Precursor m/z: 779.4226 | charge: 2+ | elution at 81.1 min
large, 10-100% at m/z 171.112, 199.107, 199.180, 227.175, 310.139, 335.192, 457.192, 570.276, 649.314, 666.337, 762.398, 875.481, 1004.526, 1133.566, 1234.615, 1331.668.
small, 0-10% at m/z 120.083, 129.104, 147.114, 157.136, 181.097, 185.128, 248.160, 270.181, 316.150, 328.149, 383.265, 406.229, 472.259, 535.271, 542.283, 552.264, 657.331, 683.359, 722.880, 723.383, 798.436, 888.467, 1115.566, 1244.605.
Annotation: 147.114 y1+, 248.160 y2+, 335.192 y3+, 406.229 y4+, 535.271 y5+, 649.314 y6+, 762.398 y7+, 875.481 y8+, 1004.526 y9+, 1133.566 y10+, 1234.615 y11+, 1331.668 y12+, 666.337 y12++, 722.880 y13++, 227.175 b2+, 683.359 b6+, 1115.566 y10-H2O+, 657.331 y12-H2O++, 199.180 a2+, 171.112 internal PT-CO, 181.097 internal PT-H2O, 199.107 internal PT, 310.139 internal PTE-H2O, 328.149 internal PTE, 457.192 internal PTEE, 570.276 internal PTEEL, 723.383 y13++ isotope
Putative IDs:
* LLPTEELLNEASTK, high
Elemental formula: C68H116N16O25 | Monoisotopic mass: 1556.8298 Da | Error: +0.6 ppm | Matched intensity: 89% | Cleavages seen: 13 of 13 | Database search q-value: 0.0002 | Protein's organism: Marchantia polymorpha | Order not shown by the fragments: none

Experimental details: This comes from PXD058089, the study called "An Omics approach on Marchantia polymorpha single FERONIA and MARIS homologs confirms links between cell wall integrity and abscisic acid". The origin of the sample is Marchantia polymorpha. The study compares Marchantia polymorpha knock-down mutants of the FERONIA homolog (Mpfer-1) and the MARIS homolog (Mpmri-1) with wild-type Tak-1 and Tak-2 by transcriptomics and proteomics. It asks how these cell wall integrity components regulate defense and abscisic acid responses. Recorded for this sample: run type: fraction series; material: thallus with rhizoids; pooled conditions: Tak-1, Tak-2, Mpfer-1, Mpmri-1; extract: strong cation exchange fractionation; fraction: SCX fraction 5. Digested with trypsin. The spectra come from Q Exactive Plus, and fragmentation was by HCD.